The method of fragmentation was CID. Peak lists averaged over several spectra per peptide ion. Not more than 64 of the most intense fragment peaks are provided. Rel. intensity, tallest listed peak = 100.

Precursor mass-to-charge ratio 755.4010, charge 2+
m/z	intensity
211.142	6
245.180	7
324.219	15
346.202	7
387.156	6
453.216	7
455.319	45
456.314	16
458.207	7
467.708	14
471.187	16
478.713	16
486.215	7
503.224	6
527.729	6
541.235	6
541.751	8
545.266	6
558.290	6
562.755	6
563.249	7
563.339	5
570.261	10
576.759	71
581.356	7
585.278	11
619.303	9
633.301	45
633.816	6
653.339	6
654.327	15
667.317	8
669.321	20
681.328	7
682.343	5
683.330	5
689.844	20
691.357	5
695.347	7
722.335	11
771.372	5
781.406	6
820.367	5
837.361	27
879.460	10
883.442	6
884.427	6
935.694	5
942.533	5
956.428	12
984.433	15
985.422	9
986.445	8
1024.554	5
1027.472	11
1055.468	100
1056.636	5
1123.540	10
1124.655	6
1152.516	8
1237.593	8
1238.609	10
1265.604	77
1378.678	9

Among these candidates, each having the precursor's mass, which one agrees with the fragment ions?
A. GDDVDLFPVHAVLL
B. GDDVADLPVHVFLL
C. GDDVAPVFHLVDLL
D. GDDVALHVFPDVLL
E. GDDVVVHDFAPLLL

GDDVVVHDFAPLLL (E). Matches among the b and y ions: 6 for A, 6 for B, 7 for C, 6 for D and 16 for E.

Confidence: 99%
Identified fragments:
245.180: y2
455.319: y4
1024.554: y9
387.156: b4
486.215: b5
585.278: b6
722.335: b7
837.361: b8
984.433: b9
1055.468: b10
1152.516: b11
576.759: b11(2+)
1265.604: b12
633.301: b12(2+)
1378.678: b13
689.844: b13(2+)
956.428: a9
1027.472: a10
1237.593: a12
211.142: PL internal
324.219: PLL internal
471.187: HDFA internal
985.422: b9 iso1
1238.609: a12 iso1